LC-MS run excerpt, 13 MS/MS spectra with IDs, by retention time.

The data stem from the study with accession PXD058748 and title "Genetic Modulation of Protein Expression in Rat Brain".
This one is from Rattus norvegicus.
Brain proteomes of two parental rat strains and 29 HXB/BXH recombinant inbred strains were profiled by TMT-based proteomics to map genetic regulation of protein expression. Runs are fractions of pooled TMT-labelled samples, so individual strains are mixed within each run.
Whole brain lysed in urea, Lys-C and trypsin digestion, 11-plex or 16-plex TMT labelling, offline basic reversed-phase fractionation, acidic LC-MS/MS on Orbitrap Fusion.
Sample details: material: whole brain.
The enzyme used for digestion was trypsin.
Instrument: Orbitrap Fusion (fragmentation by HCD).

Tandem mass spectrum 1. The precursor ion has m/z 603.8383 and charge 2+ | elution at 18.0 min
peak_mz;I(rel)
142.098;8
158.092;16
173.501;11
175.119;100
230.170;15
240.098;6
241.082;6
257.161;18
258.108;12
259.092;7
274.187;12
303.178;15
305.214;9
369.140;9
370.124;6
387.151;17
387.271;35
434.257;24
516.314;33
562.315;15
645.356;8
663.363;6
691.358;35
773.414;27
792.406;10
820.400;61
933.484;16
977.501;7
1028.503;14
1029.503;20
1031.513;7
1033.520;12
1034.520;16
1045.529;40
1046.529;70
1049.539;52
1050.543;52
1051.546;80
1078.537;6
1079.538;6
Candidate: [TMTpro]-EQEEIVR
Match probability: 99%
Precursor mass error: +3.6 ppm; Intensity explained: 52%; Bonds covered: 6 of 6; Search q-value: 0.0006; Residues whose order the peaks leave open: none
Interpreted peaks:
* 158.092 = y1-NH3
* 175.119 = y1
* 240.098 = internal QE-H2O
* 241.082 = internal EE-H2O
* 257.161 = y2-NH3
* 258.108 = internal QE
* 259.092 = internal EE
* 274.187 = y2
* 305.214 = intact tag
* 369.140 = internal QEE-H2O
* 387.151 = internal QEE
* 387.271 = y3
* 434.257 = b1
* 516.314 = y4
* 562.315 = b2
* 645.356 = y5
* 663.363 = a3
* 691.358 = b3
* 773.414 = y6
* 792.406 = a4
* 820.400 = b4
* 933.484 = b5

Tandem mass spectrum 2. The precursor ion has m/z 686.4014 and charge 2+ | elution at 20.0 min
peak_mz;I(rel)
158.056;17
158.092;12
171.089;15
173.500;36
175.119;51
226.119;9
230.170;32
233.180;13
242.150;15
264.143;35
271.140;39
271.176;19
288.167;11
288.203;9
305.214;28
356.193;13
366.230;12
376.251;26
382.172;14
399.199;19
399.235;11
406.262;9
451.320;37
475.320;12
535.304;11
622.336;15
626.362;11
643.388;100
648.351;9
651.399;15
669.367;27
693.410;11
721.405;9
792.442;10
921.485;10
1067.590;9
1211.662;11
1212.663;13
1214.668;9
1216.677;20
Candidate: [TMTpro]-TESVAEK[TMTpro]
Match probability: 90%
Precursor mass error: -1.5 ppm; Intensity explained: 20%; Bonds covered: 6 of 6; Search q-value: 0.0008; Residues whose order the peaks leave open: none
Interpreted peaks:
* 305.214 = intact tag
* 406.262 = b1
* 451.320 = y1
* 535.304 = b2
* 622.336 = b3
* 651.399 = y3
* 693.410 = a4
* 721.405 = b4
* 792.442 = b5
* 921.485 = b6

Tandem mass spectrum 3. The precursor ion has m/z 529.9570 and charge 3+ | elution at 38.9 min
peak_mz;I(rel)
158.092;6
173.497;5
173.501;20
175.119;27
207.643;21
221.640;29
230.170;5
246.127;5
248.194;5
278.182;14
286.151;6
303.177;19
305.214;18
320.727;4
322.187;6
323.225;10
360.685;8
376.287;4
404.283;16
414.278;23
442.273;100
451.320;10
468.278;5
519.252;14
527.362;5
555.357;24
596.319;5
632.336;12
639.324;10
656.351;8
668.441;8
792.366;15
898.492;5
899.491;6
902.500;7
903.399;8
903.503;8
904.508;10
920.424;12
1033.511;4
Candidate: [TMTpro]-HLLQC[Carbamidomethyl]LSEQR
Match probability: 99%
Precursor mass error: -2.0 ppm; Intensity explained: 65%; Bonds covered: 8 of 9; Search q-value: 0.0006; Residues whose order the peaks leave open: S7-E8
Interpreted peaks:
* 158.092 = y1-NH3
* 175.119 = y1
* 221.640 = b1^2+
* 278.182 = b2^2+
* 286.151 = y2-NH3
* 303.177 = y2
* 305.214 = intact tag
* 414.278 = a1
* 442.273 = b1
* 519.252 = y4
* 527.362 = a2
* 555.357 = b2
* 632.336 = y5
* 668.441 = b3
* 792.366 = y6
* 903.399 = y7-NH3
* 920.424 = y7
* 1033.511 = y8

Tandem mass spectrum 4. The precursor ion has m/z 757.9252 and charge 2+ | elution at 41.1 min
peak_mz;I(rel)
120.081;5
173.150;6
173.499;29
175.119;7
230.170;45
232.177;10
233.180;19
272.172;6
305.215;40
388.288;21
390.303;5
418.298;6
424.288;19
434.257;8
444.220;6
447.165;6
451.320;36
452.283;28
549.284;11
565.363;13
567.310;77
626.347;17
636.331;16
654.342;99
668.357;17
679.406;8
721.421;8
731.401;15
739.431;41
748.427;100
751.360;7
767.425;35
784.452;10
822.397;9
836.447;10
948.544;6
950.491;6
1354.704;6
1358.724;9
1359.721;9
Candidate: [TMTpro]-EDMAALEK[TMTpro]
Match probability: 90%
Precursor mass error: +3.4 ppm; Intensity explained: 14%; Bonds covered: 5 of 7; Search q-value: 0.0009; Residues whose order the peaks leave open: M3-A4, L6-E7
Interpreted peaks:
* 305.215 = intact tag
* 434.257 = b1
* 451.320 = y1
* 549.284 = b2
* 751.360 = b4
* 822.397 = b5
* 948.544 = y6-H2O

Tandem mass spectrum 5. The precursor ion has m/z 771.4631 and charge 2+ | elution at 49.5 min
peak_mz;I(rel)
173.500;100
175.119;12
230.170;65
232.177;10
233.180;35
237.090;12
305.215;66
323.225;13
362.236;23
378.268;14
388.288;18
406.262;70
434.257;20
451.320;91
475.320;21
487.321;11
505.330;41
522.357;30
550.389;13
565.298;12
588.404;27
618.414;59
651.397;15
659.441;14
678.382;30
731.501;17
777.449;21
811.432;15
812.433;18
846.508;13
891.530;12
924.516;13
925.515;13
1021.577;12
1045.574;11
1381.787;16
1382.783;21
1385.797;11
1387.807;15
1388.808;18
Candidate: [TMTpro]-TVLLC[Carbamidomethyl]EAK[TMTpro]
Match probability: 99%
Precursor mass error: -1.8 ppm; Intensity explained: 45%; Bonds covered: 7 of 7; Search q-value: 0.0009; Residues whose order the peaks leave open: none
Interpreted peaks:
* 305.215 = intact tag
* 378.268 = a1
* 406.262 = b1
* 451.320 = y1
* 487.321 = b2-H2O
* 505.330 = b2
* 522.357 = y2
* 618.414 = b3
* 651.397 = y3
* 731.501 = b4
* 811.432 = y4
* 891.530 = b5
* 924.516 = y5
* 925.515 = y5 isotope

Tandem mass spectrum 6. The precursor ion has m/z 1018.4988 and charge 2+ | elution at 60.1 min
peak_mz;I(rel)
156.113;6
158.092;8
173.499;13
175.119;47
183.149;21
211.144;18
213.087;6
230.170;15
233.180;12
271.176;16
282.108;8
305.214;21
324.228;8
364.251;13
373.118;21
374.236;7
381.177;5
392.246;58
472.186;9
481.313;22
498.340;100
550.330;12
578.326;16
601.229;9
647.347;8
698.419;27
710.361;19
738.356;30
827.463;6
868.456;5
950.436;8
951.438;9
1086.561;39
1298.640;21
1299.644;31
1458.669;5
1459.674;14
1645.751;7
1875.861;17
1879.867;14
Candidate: [TMTpro]-SWC[Carbamidomethyl]PDC[Carbamidomethyl]VEAEPIIR
Match probability: 99%
Precursor mass error: +0.1 ppm; Intensity explained: 82%; Bonds covered: 8 of 13; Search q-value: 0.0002; Residues whose order the peaks leave open: P4-D5, C6-V7, A9-E10, P11-I13
Interpreted peaks:
* 158.092 = y1-NH3
* 175.119 = y1
* 183.149 = internal PI-CO
* 211.144 = internal PI
* 213.087 = internal PD
* 271.176 = y2-NH3
* 305.214 = intact tag
* 324.228 = internal PII
* 364.251 = a1
* 373.118 = internal C[Carbamidomethyl]PD
* 392.246 = b1
* 472.186 = internal PDC[Carbamidomethyl]V
* 481.313 = y4-NH3
* 498.340 = y4
* 550.330 = a2
* 578.326 = b2
* 601.229 = internal PDC[Carbamidomethyl]VE
* 698.419 = y6
* 710.361 = a3
* 738.356 = b3
* 827.463 = y7
* 950.436 = b5
* 951.438 = b5 isotope
* 1086.561 = y9
* 1298.640 = y11
* 1299.644 = y11 isotope
* 1458.669 = y12

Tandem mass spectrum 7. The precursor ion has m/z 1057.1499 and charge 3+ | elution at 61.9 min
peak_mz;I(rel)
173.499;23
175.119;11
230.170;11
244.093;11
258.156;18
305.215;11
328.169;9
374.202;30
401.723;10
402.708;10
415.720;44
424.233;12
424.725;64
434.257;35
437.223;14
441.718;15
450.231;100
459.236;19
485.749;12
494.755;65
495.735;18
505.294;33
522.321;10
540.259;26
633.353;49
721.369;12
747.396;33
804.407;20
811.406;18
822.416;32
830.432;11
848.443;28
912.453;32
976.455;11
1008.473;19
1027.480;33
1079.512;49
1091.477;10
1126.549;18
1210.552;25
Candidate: [TMTpro]-EAQNTC[Carbamidomethyl]AMLTTFNEVDM[Oxidation]SNIQEM[Oxidation]R
Match probability: 85%
Precursor mass error: +3.8 ppm; Intensity explained: 34%; Bonds covered: 9 of 23; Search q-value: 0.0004; Residues whose order the peaks leave open: L9-M23
Interpreted peaks:
* 175.119 = y1
* 258.156 = y2-CH4SO
* 305.215 = intact tag
* 434.257 = b1
* 505.294 = b2
* 633.353 = b3
* 747.396 = b4
* 830.432 = b5-H2O
* 848.443 = b5
* 976.455 = y8-CH4SO
* 1008.473 = b6
* 1079.512 = b7
* 1091.477 = y9-CH4SO
* 1210.552 = b8

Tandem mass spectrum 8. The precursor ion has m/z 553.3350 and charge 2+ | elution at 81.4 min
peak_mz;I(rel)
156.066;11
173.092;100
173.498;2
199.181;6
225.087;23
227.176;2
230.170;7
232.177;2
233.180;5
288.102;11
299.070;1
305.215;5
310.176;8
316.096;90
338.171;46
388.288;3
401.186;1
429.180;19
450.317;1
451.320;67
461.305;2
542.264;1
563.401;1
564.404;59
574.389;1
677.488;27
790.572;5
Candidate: [Acetyl]-MSAPLLK[TMTpro]
Match probability: 90%
Precursor mass error: +1.5 ppm; Intensity explained: 36%; Bonds covered: 3 of 6; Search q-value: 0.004; Residues whose order the peaks leave open: M1-P4
Interpreted peaks:
* 305.215 = intact tag
* 401.186 = a4
* 429.180 = b4
* 451.320 = y1
* 542.264 = b5
* 564.404 = y2
* 677.488 = y3

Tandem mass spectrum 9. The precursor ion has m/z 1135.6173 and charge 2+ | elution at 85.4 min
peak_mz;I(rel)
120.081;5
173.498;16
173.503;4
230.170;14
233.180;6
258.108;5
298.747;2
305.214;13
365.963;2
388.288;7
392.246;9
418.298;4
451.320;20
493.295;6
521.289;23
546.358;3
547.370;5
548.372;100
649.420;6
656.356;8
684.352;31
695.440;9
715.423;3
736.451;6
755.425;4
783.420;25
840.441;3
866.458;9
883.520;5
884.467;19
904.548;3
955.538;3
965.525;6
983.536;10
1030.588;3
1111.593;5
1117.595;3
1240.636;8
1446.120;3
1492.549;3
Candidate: [TMTpro]-SEYVTVQEFFSTPK[TMTpro]
Match probability: 99%
Precursor mass error: +3.2 ppm; Intensity explained: 79%; Bonds covered: 13 of 13; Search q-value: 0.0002; Residues whose order the peaks leave open: none
Interpreted peaks:
* 120.081 = immonium F
* 258.108 = internal QE
* 305.214 = intact tag
* 392.246 = b1
* 451.320 = y1
* 493.295 = a2
* 521.289 = b2
* 548.372 = y2
* 649.420 = y3
* 656.356 = a3
* 684.352 = b3
* 736.451 = y4
* 755.425 = a4
* 783.420 = b4
* 866.458 = b5-H2O
* 883.520 = y5
* 884.467 = b5
* 955.538 = a6
* 965.525 = b6-H2O
* 983.536 = b6
* 1030.588 = y6
* 1111.593 = b7
* 1240.636 = b8

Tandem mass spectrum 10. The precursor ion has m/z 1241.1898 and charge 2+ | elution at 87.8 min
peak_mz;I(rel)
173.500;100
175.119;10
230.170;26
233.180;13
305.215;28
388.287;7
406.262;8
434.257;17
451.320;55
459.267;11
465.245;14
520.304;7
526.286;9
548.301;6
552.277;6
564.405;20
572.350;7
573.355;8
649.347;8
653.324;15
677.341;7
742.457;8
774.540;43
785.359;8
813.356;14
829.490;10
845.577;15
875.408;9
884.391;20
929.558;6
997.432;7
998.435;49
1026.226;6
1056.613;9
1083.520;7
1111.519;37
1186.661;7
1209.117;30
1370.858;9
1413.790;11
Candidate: [TMTpro]-C[Carbamidomethyl]STC[Carbamidomethyl]ANLPVTLDAPLLK[TMTpro]
Match probability: 99%
Precursor mass error: +0.9 ppm; Intensity explained: 51%; Bonds covered: 11 of 16; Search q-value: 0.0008; Residues whose order the peaks leave open: P8-D12, P14-L15
Interpreted peaks:
* 305.215 = intact tag
* 451.320 = y1
* 465.245 = b1
* 526.286 = internal PVTLD
* 552.277 = b2
* 564.405 = y2
* 653.324 = b3
* 774.540 = y4
* 785.359 = a4
* 813.356 = b4
* 845.577 = y5
* 884.391 = b5
* 998.435 = b6
* 1083.520 = a7
* 1111.519 = b7
* 1370.858 = y10
Apparently also in the isolation window: [TMTpro]-ENEM[Oxidation]DENLEQVSGIIGNLR [z=2] - y1 175.119, y4 459.267, b2 548.301, y5 572.350, b3 677.341, y7 742.457, y8 829.490, y10 1056.613

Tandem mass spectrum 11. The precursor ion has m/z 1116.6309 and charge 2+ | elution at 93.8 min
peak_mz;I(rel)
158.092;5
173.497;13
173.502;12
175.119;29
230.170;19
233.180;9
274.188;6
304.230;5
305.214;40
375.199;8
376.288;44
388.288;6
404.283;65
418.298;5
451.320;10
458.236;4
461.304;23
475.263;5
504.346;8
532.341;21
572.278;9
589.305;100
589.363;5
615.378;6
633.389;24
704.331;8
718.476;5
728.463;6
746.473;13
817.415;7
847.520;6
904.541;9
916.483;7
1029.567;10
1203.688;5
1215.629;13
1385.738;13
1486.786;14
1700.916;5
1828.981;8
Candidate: [TMTpro]-VGATLTGIGELVLDNNSVR
Match probability: 99%
Precursor mass error: +1.2 ppm; Intensity explained: 85%; Bonds covered: 16 of 18; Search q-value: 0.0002; Residues whose order the peaks leave open: G9-E10, N16-S17
Interpreted peaks:
* 158.092 = y1-NH3
* 175.119 = y1
* 274.188 = y2
* 305.214 = intact tag
* 376.288 = a1
* 404.283 = b1
* 458.236 = y4-NH3
* 461.304 = b2
* 475.263 = y4
* 504.346 = a3
* 532.341 = b3
* 572.278 = y5-NH3
* 589.305 = y5
* 615.378 = b4-H2O
* 633.389 = b4
* 704.331 = y6
* 718.476 = a5
* 728.463 = b5-H2O
* 746.473 = b5
* 817.415 = y7
* 847.520 = b6
* 904.541 = b7
* 916.483 = y8
* 1029.567 = y9
* 1203.688 = b10
* 1215.629 = y11
* 1385.738 = y13
* 1486.786 = y14
* 1700.916 = y16
* 1828.981 = y18

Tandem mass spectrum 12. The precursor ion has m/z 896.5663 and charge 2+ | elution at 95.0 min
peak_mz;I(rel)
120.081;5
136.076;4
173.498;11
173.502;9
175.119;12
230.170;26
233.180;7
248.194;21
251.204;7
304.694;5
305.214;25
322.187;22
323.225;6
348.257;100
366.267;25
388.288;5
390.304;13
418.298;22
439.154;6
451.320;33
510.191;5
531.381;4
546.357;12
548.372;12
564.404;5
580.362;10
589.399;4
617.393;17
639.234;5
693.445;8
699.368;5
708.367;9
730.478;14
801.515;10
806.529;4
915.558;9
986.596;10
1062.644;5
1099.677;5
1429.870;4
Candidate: [TMTpro]-LQALANALLEK[TMTpro]
Match probability: 99%
Precursor mass error: +3.6 ppm; Intensity explained: 38%; Bonds covered: 10 of 10; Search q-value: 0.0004; Residues whose order the peaks leave open: none
Interpreted peaks:
* 305.214 = intact tag
* 390.304 = a1
* 418.298 = b1
* 451.320 = y1
* 546.357 = b2
* 580.362 = y2
* 589.399 = a3
* 617.393 = b3
* 693.445 = y3
* 730.478 = b4
* 801.515 = b5
* 806.529 = y4
* 915.558 = b6
* 986.596 = b7
* 1062.644 = y7
* 1099.677 = b8

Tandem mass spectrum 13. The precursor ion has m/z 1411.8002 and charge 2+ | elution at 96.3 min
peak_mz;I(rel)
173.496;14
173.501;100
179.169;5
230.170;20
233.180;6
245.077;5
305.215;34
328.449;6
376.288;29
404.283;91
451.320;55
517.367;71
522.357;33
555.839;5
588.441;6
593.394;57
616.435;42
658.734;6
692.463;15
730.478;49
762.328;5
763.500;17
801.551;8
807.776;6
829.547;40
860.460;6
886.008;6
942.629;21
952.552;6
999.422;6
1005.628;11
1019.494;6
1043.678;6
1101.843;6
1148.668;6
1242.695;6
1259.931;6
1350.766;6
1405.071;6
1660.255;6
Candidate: [TMTpro]-VLVNVLTSDQTEDVLEAVAAK[TMTpro]
Match probability: 99%
Precursor mass error: -2.7 ppm; Intensity explained: 71%; Bonds covered: 13 of 20; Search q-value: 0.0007; Residues whose order the peaks leave open: S8-V14, L15-E16
Interpreted peaks:
* 245.077 = internal ED
* 305.215 = intact tag
* 376.288 = a1
* 404.283 = b1
* 451.320 = y1
* 517.367 = b2
* 522.357 = y2
* 588.441 = a3
* 593.394 = y3
* 616.435 = b3
* 692.463 = y4
* 730.478 = b4
* 763.500 = y5
* 801.551 = a5
* 829.547 = b5
* 942.629 = b6
* 1005.628 = y7
* 1043.678 = b7